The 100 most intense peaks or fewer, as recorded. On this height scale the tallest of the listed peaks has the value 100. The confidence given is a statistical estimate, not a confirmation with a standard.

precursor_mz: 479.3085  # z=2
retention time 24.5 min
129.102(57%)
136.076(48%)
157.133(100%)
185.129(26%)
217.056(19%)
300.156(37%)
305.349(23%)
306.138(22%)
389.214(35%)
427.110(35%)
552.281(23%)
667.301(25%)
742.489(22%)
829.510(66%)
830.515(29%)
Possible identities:
  KSVIELLR	90%
PTMs: none
Calculated mass: 956.6019 Da
Intensity explained: 21%
Cleavages seen: 2 of 7
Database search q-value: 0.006
Species: Eubacterium maltosivorans
Order not shown by the fragments: V3-R8
Peak identities:
742.489 y6
829.510 y7
830.515 y7 isotope

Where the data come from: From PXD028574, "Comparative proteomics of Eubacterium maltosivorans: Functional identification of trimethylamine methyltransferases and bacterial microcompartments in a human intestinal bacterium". Sample source (organism): Eubacterium maltosivorans. Cell pellets were sonicated, reduced (DTT), denatured (urea), alkylated (acrylamide), cleaned up by PAC on speedbeads, trypsin-digested overnight; peptides analysed by nanoLC-MS/MS on an Orbitrap Exploris 480. The sample: material: cells; medium: basal medium with 2.5 g/L peptone and 2.5 g/L yeast extract; treatment: betaine; dose: 20 mM; time: late exponential phase. Proteins were cut into peptides with trypsin. Spectra from Orbitrap Exploris 480, fragmentation method HCD.